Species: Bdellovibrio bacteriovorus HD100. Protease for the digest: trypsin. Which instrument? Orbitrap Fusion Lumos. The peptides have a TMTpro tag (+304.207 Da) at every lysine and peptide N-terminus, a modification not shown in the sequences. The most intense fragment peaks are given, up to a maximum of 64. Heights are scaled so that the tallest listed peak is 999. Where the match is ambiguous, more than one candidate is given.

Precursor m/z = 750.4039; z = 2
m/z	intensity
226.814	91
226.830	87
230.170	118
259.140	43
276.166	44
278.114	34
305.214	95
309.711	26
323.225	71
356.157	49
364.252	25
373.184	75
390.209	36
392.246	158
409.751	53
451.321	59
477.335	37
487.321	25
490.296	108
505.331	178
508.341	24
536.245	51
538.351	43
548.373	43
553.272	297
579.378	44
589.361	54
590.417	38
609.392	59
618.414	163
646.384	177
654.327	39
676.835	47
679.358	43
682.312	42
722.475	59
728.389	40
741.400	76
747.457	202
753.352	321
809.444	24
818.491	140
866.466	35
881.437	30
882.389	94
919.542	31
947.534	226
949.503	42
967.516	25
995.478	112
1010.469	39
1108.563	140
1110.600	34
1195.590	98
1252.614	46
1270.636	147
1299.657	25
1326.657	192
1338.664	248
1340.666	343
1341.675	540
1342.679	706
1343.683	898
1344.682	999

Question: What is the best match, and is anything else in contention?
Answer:
1. SLIEAEYNTR, 0.99

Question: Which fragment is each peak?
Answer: 753.35 = y6+, 553.27 = y4+, 947.53 = b6+, 747.46 = b4+, 505.33 = b2+, 618.41 = b3+, 392.25 = b1+, 818.49 = b5+, 1108.56 = y9+, 995.48 = y8+, 305.21 = intact tag, 882.39 = y7+, 741.40 = precursor-H2O++, 373.18 = y3-NH3+, 536.25 = y4-NH3+, 276.17 = y2+, 259.14 = y2-NH3+, 682.31 = y5+, 590.42 = a3+, 477.34 = a2+, 390.21 = y3+, 1110.60 = b7+, 919.54 = a6+, 487.32 = b2-H2O+, 364.25 = a1+

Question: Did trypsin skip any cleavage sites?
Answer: There are none.